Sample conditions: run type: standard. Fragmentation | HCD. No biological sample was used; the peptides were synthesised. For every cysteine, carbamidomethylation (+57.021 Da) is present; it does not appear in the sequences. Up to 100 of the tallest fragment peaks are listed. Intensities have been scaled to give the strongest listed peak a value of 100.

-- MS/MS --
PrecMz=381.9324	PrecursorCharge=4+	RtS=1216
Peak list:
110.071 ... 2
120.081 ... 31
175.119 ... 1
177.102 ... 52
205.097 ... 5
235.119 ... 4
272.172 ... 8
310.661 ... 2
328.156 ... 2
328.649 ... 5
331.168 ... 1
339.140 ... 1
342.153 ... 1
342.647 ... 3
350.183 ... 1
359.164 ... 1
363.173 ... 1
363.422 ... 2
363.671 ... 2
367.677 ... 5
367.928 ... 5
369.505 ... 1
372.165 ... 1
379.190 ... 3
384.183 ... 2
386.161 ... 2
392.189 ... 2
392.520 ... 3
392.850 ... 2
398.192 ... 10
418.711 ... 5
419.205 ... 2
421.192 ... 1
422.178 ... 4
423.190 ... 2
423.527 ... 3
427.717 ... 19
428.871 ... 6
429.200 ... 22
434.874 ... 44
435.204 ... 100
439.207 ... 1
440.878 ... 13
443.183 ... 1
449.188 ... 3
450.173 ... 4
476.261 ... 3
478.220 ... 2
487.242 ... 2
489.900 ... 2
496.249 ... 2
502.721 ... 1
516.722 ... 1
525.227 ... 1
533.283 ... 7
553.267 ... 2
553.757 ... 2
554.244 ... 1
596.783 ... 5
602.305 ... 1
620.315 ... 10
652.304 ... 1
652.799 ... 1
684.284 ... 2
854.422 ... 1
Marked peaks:
m/z 175.119: y1 +R
m/z 272.172: y2 +P
m/z 476.261: y4 +GF
m/z 533.283: y5 +G
m/z 620.315: y6 +S
m/z 310.661: y6(2+)
m/z 379.190: y7(2+) +H
m/z 854.422: y8 +P
m/z 427.717: y8(2+)
m/z 496.249: y9(2+) +H
m/z 331.168: y9(3+)
m/z 553.267: y10(2+) +N
m/z 596.783: y11(2+) +S
m/z 398.192: y11(3+)
m/z 440.878: y12(3+) +Q
m/z 489.900: y13(3+) +F
m/z 367.677: y13(4+)
m/z 205.097: b2 +GF
m/z 525.227: b10(2+)
m/z 602.305: y6-H2O
m/z 418.711: y8-H2O(2+)
m/z 419.205: y8-NH3(2+)
m/z 487.242: y9-H2O(2+)
m/z 652.304: y12-NH3(2+)
m/z 516.722: b10-NH3(2+)
m/z 177.102: a2
m/z 235.119: int. HP
m/z 339.140: int. SNH
m/z 110.071: H immonium
m/z 120.081: F immonium
m/z 367.928: y13(4+) isotope
Peptide candidates:
1) GFQSNHPHSGGFPR (very strong)
Modified residues: none | Elemental formula: C67H93N23O19 | Calculated mass: 1523.7018 Da | Share of listed intensity explained: 47% | Bond coverage: 12 of 13 | Precursor neutral mass: 1523.700 Da | Stretches of unproven order: G11-F12